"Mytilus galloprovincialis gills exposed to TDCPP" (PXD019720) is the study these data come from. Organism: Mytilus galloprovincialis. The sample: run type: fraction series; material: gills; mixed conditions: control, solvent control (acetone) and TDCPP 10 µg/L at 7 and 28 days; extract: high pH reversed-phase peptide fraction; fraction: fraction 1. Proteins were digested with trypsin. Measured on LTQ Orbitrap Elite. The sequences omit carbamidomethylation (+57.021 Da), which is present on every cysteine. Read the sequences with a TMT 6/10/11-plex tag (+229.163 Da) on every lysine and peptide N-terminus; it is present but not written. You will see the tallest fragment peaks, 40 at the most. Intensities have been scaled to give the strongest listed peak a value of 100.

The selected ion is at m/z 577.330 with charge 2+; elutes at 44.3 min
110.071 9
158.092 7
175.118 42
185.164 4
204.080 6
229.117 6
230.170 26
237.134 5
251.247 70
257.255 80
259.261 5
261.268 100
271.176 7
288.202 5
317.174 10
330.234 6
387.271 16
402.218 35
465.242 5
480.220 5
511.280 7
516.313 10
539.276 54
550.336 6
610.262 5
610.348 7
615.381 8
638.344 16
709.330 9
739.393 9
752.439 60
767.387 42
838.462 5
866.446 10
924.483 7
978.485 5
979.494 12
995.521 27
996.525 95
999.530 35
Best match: GDHVEVIR
Certainty: confident, 99%
Modified residues: only the fixed ones
Molecular formula: C47[13C]4H85N14[15N]O15
Calculated monoisotopic mass: 1152.6454 Da
Explained intensity: 43%
Bonds covered: 6 of 7
Protein's organism: Mytilus galloprovincialis
Observed mass: 1152.645 Da
Peak labels: imm(H) (110.071), y1-17 (158.092), y1 (175.118), tag ion (230.170), y2-17 (271.176), y2 (288.202), y3 (387.271), b2 (402.218), internal HVEV (465.242), a3 (511.280), y4 (516.313), b3 (539.276), a4 (610.348), y5 (615.381), b4 (638.344), a5 (739.393), y6 (752.439), b5 (767.387), a6 (838.462), b6 (866.446)